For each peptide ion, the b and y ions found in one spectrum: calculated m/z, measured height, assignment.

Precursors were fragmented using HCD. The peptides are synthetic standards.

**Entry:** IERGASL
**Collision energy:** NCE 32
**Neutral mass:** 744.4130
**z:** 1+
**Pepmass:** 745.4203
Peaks
219.134   5 (y2)
243.134   10 (b2)
399.235   26 (b3)
503.294   32 (y5)
527.294   4 (b5)
614.326   10 (b6)
632.336   100 (y6)

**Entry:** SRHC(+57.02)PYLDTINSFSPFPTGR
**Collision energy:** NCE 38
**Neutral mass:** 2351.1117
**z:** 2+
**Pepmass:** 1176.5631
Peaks
175.119   30 (y1)
244.140   15 (b2)
381.199   18 (b3)
430.241   18 (y4)
541.230   15 (b4)
674.362   18 (y6)
679.320   9 (b11++)
761.394   15 (y7)
914.430   12 (b7)
1029.457   100 (b8)
1109.537   9 (y10)
1222.621   15 (y11)
1323.669   61 (y12)

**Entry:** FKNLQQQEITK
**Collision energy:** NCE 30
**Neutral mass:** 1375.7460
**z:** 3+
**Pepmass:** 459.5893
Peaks
147.113   50 (y1)
248.160   100 (y2)
252.152   6 (b4++)
276.171   41 (b2)
316.182   30 (b5++)
361.245   48 (y3)
380.211   15 (b6++)
390.214   48 (b3)
490.287   71 (y4)
503.298   27 (b4)
615.346   41 (y10++)
618.346   59 (y5)
631.356   23 (b5)
746.404   57 (y6)
759.415   3 (b6)
874.463   8 (y7)
1016.516   2 (b8)
1101.590   3 (y9)

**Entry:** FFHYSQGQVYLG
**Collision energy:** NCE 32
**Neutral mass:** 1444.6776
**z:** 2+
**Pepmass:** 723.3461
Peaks
189.123   51 (y2)
352.187   10 (y3)
405.682   5 (b6++)
432.203   40 (b3)
434.193   12 (b7++)
498.222   36 (b8++)
547.756   16 (b9++)
595.266   22 (b4)
629.288   2 (b10++)
682.298   13 (b5)
810.357   18 (b6)
867.378   18 (b7)
995.437   100 (b8)
1094.505   85 (b9)
1257.569   22 (b10)

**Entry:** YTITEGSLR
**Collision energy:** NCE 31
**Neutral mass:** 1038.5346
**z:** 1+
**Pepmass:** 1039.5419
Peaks
175.119   80 (y1)
265.118   20 (b2)
288.203   9 (y2)
378.202   5 (b3)
432.257   100 (y4)
479.250   10 (b4)
561.299   7 (y5)
608.293   5 (b5)
662.347   10 (y6)
775.431   7 (y7)

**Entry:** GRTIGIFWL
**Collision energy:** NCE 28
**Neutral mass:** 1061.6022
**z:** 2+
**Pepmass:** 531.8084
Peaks
132.102   10 (y1)
318.181   21 (y2)
373.221   1 (b7++)
428.262   2 (b4)
465.250   3 (y3)
466.261   7 (b8++)
485.283   3 (b5)
598.367   31 (b6)
745.436   100 (b7)
931.515   21 (b8)

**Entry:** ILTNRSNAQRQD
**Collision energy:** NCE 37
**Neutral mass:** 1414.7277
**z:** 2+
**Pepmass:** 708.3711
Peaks
227.175   50 (b2)
418.204   20 (y3)
546.263   20 (y4)
577.823   100 (b10++)
595.287   20 (y10++)
641.852   40 (b11++)
731.343   20 (y6)
799.442   20 (b7)
818.375   40 (y7)
870.479   20 (b8)
998.538   30 (b9)

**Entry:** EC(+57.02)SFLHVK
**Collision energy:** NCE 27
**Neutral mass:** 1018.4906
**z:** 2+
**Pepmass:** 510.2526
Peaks
147.113   72 (y1)
246.181   38 (y2)
290.081   14 (b2)
365.716   15 (y6++)
383.240   64 (y3)
445.731   22 (y7++)
496.324   47 (y4)
643.393   26 (y5)
730.425   100 (y6)
873.392   15 (b7)

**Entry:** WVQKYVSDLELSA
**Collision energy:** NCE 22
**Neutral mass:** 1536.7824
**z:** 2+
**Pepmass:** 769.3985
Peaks
177.087   29 (y2)
286.155   12 (b2)
290.171   22 (y3)
414.214   8 (b3)
419.214   7 (y4)
503.753   5 (b8++)
532.298   3 (y5)
542.309   4 (b4)
560.295   14 (b9++)
624.817   100 (b10++)
626.825   2 (y11++)
647.325   1 (y6)
681.359   46 (b11++)
705.372   5 (b5)
724.875   39 (b12++)
734.357   7 (y7)
804.440   21 (b6)
833.425   2 (y8)
891.472   5 (b7)
1006.499   8 (b8)
1119.583   12 (b9)
1124.583   2 (y10)
1248.626   45 (b10)
1252.642   7 (y11)
1361.710   11 (b11)

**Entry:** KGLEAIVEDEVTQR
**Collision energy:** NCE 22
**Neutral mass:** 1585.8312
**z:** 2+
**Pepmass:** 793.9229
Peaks
175.119   17 (y1)
186.124   4 (b2)
299.208   17 (b3)
303.178   7 (y2)
404.225   22 (y3)
428.250   34 (b4)
499.287   34 (b5)
503.294   19 (y4)
612.372   83 (b6)
632.336   67 (y5)
711.440   52 (b7)
729.875   11 (y13++)
747.363   38 (y6)
840.483   23 (b8)
876.406   70 (y7)
955.509   50 (b9)
975.474   100 (y8)
1084.552   13 (b10)
1088.558   42 (y9)
1159.595   40 (y10)
1183.620   16 (b11)
1288.638   14 (y11)
1401.722   6 (y12)
1458.743   27 (y13)

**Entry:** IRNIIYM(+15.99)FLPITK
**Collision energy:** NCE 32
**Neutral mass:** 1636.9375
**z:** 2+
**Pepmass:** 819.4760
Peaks
147.113   18 (y1)
248.160   76 (y2)
270.192   4 (b2)
384.235   4 (b3)
458.297   100 (y4)
460.755   13 (b7++)
534.289   15 (b8++)
571.381   8 (y5)
590.831   6 (b9++)
610.404   17 (b5)
639.357   6 (b10++)
773.467   11 (b6)
920.502   19 (b7)
1028.548   4 (y8)
1067.571   40 (b8)
1180.655   63 (b9)
1390.792   18 (b11)
1491.839   7 (b12)

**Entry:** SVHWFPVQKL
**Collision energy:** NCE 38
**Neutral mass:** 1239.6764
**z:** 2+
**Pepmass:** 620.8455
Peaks
132.102   2 (y1)
260.197   37 (y2)
324.167   100 (b3)
377.687   9 (b6++)
388.255   8 (y3)
487.324   2 (y4)
510.246   55 (b4)
527.795   3 (y8++)
584.377   23 (y5)
657.314   54 (b5)
731.445   11 (y6)
754.367   9 (b6)
853.436   6 (b7)
917.524   3 (y7)
981.494   2 (b8)